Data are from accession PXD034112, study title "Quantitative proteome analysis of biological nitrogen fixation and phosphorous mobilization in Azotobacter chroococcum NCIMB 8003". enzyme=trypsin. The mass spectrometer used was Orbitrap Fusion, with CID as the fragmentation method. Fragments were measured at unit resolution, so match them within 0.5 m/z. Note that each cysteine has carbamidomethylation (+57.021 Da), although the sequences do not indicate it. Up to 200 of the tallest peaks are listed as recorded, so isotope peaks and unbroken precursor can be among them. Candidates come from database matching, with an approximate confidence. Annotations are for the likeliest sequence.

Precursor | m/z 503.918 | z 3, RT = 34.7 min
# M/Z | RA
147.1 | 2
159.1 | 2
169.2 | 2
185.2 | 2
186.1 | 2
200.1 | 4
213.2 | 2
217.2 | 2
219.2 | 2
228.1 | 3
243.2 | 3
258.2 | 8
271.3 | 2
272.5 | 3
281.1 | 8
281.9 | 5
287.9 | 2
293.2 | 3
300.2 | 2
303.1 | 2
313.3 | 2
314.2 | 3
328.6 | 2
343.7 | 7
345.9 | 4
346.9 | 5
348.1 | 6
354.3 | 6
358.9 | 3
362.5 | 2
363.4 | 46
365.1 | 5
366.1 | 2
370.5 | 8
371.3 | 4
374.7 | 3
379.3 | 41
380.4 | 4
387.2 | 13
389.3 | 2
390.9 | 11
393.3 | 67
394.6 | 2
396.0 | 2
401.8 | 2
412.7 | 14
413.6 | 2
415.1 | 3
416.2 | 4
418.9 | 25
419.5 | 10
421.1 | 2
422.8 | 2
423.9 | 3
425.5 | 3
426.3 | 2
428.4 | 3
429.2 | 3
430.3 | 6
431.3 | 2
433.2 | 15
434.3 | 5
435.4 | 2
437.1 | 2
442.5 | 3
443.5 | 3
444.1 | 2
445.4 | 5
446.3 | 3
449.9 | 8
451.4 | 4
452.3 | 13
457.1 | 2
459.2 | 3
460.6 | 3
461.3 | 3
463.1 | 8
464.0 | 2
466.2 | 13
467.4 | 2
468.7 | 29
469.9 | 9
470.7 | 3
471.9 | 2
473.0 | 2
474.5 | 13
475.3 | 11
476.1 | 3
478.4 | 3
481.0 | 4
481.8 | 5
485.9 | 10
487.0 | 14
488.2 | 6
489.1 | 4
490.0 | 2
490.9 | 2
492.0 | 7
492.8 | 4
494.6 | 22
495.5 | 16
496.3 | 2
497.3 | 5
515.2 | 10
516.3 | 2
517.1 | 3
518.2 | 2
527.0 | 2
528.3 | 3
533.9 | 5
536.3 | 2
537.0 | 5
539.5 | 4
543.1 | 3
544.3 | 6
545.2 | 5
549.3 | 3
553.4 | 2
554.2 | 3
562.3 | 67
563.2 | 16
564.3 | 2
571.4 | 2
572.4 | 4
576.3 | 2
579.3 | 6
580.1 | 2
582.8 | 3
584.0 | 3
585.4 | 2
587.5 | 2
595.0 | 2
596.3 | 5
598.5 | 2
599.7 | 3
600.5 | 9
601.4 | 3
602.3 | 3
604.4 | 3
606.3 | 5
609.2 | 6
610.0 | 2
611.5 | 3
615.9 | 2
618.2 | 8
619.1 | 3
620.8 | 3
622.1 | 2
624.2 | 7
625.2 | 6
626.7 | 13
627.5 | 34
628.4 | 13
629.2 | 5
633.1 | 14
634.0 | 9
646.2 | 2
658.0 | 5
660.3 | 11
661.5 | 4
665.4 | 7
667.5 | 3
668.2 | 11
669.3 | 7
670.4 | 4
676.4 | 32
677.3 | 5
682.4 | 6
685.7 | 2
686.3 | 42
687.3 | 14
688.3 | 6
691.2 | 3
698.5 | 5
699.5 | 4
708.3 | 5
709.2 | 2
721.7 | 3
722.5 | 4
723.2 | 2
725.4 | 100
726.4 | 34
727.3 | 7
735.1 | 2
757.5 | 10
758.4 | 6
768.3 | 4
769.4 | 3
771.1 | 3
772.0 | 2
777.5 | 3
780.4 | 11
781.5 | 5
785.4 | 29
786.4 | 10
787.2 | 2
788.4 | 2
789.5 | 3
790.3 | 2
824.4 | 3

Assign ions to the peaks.
| m/z | ion |
|---|---|
| 725.4 | y6 |
| 393.3 | b9++ |
| 562.3 | y5 or y11++ |
| 363.4 | y6++ |
| 686.3 | b8 |
| 726.4 | y6 13C |
| 676.4 | y13++ |
| 785.4 | b9 |
| 433.2 | y4 |
| 412.7 | y7++ |
| 687.3 | b8 13C |
| 387.2 | b4 |
| 626.7 | y12++ |
| 515.2 | b6 |
| 786.4 | b9 13C |
| 258.2 | b3 |
| 434.3 | y4 13C |
| 824.4 | y7 |
| 516.3 | b6 13C |
| 159.1 | b2 |

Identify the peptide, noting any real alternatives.
SAVEGAGNVYESAQK
Reliability: very high

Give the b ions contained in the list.
b2, b3, b4, b6, b8 and b9.

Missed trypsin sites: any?
Count: 0.

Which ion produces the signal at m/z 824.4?
It is y7 at m/z 824.4: the last 7 residues (VYESAQK), charge 1+.